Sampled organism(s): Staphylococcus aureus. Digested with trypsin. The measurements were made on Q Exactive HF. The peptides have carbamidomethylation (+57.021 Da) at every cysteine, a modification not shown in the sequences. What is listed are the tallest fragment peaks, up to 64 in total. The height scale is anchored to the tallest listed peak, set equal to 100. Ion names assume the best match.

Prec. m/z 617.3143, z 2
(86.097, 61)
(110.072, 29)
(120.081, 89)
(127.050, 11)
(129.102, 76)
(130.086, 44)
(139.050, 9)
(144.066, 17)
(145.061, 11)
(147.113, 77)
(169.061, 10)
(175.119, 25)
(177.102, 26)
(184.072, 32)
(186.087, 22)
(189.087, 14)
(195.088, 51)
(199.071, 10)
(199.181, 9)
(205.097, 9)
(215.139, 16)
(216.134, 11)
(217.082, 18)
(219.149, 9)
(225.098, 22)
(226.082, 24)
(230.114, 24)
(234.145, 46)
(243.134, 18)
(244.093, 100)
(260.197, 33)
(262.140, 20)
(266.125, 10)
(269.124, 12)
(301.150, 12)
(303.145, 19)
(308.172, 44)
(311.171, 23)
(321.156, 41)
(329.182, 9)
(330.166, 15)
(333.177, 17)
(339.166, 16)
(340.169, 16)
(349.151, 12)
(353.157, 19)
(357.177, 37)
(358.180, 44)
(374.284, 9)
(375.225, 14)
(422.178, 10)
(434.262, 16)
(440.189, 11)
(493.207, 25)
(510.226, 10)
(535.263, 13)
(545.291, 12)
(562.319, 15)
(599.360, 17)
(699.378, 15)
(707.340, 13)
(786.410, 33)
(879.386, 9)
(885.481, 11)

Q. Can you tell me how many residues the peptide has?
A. It has 12 residues.

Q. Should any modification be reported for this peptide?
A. No.

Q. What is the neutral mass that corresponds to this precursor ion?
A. 1232.614 Da = 2 × (m/z − 1.00728).

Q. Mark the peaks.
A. 147.11 (y_1 +K); 234.15 (y_2 +S); 434.26 (y_4 +SI); 562.32 (y_5 +Q); 699.38 (y_6 +H); 786.41 (y_7 +S); 885.48 (y_8 +V); 545.29 (y_10^2 +GF); 145.06 (b_2 +GS); 349.15 (b_4 +GF); 129.10 (y_1-H2O); 130.09 (y_1-NH3); 216.13 (y_2-H2O); 127.05 (b_2-H2O); 184.07 (b_3-H2O); 535.26 (b_11-H2O^2); 321.16 (a_4); 311.17 (internal-QSI-H2O); 329.18 (internal-QSI); 353.16 (internal-SHQ); 440.19 (internal-SHQS); 86.10 (Imm-L/I); 110.07 (Imm-H); 120.08 (Imm-F)

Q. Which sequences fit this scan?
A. GSGFVSHQSISK [99%]